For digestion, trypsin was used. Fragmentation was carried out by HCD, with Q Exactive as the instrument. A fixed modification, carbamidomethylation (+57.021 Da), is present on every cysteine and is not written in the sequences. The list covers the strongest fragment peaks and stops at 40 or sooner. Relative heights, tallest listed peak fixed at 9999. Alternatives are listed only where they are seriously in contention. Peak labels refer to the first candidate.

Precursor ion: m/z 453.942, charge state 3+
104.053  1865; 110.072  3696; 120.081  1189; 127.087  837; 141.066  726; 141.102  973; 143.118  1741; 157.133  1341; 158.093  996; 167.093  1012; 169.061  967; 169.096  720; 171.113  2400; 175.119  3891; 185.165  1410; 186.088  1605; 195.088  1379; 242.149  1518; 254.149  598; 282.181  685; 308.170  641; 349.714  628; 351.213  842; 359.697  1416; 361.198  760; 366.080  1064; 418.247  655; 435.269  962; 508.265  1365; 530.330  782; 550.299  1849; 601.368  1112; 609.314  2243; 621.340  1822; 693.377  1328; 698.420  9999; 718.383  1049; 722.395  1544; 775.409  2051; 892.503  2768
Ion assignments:
  175.119 y1 +R
  530.330 y4 +LLE
  601.368 y5 +A
  698.420 y6 +P
  349.714 y6²⁺
  418.247 y7²⁺ +H
  892.503 y8 +G
  171.113 b2 +LG
  158.093 y1-NH3
  143.118 a2
  141.102 int. PA-CO
  167.093 int. GH-CO
  169.096 int. PA
  195.088 int. GH
  242.149 int. GLA
  282.181 int. PAL
  308.170 int. IGH
  110.072 immonium H
Putative peptide: LGLAIGHPALLER, 99%
Modified residues: none
Molecular formula: C62H106N18O16
Calculated monoisotopic mass: 1358.8034 Da
Share of listed intensity explained: 55%
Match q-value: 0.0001